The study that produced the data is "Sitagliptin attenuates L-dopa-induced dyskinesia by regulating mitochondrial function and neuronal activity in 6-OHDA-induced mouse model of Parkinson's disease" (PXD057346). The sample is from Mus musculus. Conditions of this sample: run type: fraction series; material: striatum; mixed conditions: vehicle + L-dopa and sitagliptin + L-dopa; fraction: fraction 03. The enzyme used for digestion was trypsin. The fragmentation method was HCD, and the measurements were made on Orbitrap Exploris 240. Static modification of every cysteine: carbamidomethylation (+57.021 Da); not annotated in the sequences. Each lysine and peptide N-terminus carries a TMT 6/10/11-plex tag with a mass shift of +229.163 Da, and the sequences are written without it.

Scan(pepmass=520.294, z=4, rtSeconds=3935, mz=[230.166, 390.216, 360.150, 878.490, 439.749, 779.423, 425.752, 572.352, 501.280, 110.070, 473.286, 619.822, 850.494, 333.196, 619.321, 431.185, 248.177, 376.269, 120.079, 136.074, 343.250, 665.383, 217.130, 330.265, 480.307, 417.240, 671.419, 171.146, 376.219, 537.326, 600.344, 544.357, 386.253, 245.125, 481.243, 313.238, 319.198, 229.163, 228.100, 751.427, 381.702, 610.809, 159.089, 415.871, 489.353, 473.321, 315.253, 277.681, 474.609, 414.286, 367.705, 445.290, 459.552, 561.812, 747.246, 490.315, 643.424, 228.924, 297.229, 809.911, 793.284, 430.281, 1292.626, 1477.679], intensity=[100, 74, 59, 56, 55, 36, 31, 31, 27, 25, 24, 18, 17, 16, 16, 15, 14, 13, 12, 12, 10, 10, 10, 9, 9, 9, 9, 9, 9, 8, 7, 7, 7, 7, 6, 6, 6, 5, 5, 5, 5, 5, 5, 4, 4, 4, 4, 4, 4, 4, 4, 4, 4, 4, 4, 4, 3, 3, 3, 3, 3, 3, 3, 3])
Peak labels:
| m/z | ion |
|---|---|
| 376.269 | y1 +K |
| 473.286 | y2 +D(-h2o) |
| 572.352 | y3 +V |
| 671.419 | y4 +V |
| 343.250 | b1 +I |
| 480.307 | b2 +H |
| 537.326 | b3 +G |
| 665.383 | b4 +Q |
| 333.196 | b4^2 |
| 779.423 | b5 +N |
| 390.216 | b5^2 |
| 878.490 | b6 +V |
| 439.749 | b6^2 |
| 561.812 | b8^2 +PF |
| 619.321 | b9^2 +D |
| 381.702 | b5-NH3^2 |
| 610.809 | b9-NH3^2 |
| 315.253 | a1 |
| 751.427 | a5 |
| 850.494 | a6 |
| 217.130 | PF-CO internal |
| 245.125 | PF internal |
| 360.150 | PFD internal |
| 431.185 | PFDA internal |
| 110.070 | imm. H |
| 120.079 | imm. F |
| 230.166 | whole tag |
| 619.822 | b9^2 isotope |
Shortlist: {"IHGQNVPFDAVVVD(-h2o)K": "90%"}
Mods: dehydration on D14
Cleavages seen: 12 of 14
From protein: Calsyntenin-1 (Clstn1, Q9EPL2)
Protein's organism: Mus musculus